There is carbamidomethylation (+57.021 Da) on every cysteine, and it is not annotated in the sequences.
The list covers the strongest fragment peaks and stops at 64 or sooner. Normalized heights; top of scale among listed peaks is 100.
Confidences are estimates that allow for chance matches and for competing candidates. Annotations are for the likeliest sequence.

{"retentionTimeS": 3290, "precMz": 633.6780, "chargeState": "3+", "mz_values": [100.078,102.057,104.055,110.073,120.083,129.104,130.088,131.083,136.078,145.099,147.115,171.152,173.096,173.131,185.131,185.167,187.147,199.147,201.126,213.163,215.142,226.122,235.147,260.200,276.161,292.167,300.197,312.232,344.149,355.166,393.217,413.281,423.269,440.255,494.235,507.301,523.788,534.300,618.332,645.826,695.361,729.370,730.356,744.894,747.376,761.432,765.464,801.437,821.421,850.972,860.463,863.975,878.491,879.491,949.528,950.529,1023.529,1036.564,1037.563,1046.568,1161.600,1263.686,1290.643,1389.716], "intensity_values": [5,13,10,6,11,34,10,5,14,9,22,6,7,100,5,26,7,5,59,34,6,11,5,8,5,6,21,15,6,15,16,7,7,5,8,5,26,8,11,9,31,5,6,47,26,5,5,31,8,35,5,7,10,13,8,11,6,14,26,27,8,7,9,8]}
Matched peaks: 102.057 is E immonium, 110.073 is H immonium, 129.104 is y1-H2O, 130.088 is y1-NH3, 136.078 is Y immonium, 145.099 is a2, 147.115 is y1, 173.096 is b2, 187.147 is y3^2+, 260.200 is y2, 863.975 is y14^2+, 1263.686 is y10
Hits:
1) ATLVNHPELN(deam)CLYLLK	60%
2) ATLVN(deam)HPELNCLYLLK	5%
3) none of these	35%
Same sequence; the site is what is uncertain.

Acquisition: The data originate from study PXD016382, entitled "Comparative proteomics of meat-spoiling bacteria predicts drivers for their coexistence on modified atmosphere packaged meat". Sample conditions: material: bacterial cells; medium: meat simulation medium; time: exponential growth phase. The proteins were cleaved with trypsin. The mass spectrometer used was Q Exactive HF-X, with HCD as the fragmentation method.